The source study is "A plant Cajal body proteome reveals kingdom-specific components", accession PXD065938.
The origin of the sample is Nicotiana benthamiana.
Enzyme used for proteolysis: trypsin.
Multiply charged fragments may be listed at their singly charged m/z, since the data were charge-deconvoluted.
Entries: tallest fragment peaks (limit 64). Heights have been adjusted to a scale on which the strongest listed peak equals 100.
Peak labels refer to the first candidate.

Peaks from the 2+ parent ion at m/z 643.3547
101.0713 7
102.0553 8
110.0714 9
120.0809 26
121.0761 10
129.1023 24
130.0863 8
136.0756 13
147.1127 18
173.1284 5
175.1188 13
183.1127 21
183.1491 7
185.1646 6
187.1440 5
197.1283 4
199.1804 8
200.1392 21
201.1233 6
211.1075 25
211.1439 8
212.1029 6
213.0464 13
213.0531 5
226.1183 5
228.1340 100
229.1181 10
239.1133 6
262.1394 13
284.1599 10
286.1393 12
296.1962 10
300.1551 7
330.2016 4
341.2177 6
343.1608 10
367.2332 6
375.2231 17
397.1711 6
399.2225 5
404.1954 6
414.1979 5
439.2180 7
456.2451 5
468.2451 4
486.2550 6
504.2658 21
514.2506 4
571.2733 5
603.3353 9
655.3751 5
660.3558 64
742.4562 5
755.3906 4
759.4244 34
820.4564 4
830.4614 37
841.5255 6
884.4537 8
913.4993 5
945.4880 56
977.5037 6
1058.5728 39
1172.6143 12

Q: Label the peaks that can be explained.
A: y1 +K (147.1127), y2 +D (262.1394), y3 +L (375.2231), y4 +E (504.2658), y5 +V (603.3353), y6 +G (660.3558), y7 +V (759.4244), y8 +A (830.4614), y9 +D (945.4880), y10 +L (1058.5728), y11 +N (1172.6143), b2 +LN (228.1340), b3 +L (341.2177), b4 +D (456.2451), y1-H2O (129.1023), y1-NH3 (130.0863), y4-H2O (486.2550), b2-NH3 (211.1075), b4-NH3 (439.2180), a2 (200.1392), internal LD-CO (201.1233), internal LD (229.1181), internal DAV (286.1393), internal LDA (300.1551), internal NLD (343.1608), internal LDAV (399.2225), internal NLDA (414.1979), E immonium (102.0553)

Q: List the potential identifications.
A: LNLDAVGVELDK, 0.99